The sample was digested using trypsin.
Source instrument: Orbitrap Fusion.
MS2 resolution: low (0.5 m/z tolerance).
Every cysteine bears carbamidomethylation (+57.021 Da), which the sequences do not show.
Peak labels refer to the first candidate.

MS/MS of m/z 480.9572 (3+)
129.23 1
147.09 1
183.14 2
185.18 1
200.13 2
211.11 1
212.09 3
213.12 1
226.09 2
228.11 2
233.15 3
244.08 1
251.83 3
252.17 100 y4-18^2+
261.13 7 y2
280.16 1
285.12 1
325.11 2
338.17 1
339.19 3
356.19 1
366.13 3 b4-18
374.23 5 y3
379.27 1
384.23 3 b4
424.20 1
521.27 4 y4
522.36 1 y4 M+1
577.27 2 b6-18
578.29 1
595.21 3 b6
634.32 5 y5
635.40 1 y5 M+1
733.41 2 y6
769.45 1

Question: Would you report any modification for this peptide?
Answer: The answer is no.

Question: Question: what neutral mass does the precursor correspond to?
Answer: With 1.00728 as the proton mass, (m/z − 1.00728) × 3 = 1439.850 Da.

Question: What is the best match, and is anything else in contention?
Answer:
  QVGVPNIVIFLNK (99%)

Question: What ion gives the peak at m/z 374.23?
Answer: The ion y3 accounts for m/z 374.23: the last 3 residues (LNK), charge 1+.